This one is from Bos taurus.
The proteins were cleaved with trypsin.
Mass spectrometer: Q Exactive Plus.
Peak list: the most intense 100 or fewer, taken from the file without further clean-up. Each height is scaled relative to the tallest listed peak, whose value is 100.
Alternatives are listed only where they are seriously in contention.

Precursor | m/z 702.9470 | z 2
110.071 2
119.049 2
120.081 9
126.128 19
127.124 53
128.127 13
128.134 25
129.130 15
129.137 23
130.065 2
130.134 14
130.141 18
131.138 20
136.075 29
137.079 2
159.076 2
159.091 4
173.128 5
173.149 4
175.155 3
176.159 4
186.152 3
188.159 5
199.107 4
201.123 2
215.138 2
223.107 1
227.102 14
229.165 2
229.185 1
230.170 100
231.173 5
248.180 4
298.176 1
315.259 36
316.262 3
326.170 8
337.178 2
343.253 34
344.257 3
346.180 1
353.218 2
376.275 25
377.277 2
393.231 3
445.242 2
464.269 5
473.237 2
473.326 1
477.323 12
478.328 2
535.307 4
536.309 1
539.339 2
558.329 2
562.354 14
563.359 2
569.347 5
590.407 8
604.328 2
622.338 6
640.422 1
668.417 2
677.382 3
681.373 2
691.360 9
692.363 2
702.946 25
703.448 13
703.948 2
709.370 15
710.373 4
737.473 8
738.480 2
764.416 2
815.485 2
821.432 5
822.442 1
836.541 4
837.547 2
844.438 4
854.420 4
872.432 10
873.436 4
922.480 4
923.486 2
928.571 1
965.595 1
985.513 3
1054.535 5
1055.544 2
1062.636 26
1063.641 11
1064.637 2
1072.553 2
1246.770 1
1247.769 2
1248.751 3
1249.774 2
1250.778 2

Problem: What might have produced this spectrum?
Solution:
- (tmt)-IPEVFLTK(tmt) - 99%

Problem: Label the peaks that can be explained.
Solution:
230.170 tag ion
127.124 tag reporter
315.259 a1
343.253 b1
1062.636 y7
128.134 tag reporter
376.275 y1
702.946 precursor^2+
129.137 tag reporter
131.138 tag reporter
126.128 tag reporter
130.141 tag reporter
129.130 tag reporter
130.134 tag reporter
128.127 tag reporter
703.448 precursor^2+ isotope
477.323 y2
1063.641 y7 isotope
120.081 F immonium
326.170 internal-PEV
737.473 y4
590.407 y3
231.173 tag ion isotope
569.347 b3
836.541 y5
344.257 b1 isotope
316.262 a1 isotope
668.417 b4
377.277 y1 isotope
703.948 precursor^2+ 2nd isotope
815.485 b5
473.237 internal-PEVF
738.480 y4 isotope
1064.637 y7 2nd isotope
478.328 y2 isotope
837.547 y5 isotope
928.571 b6
640.422 a4

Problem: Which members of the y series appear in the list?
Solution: y1, y2, y3, y4, y5 and y7.

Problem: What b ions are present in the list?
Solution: b1, b3, b4, b5 and b6.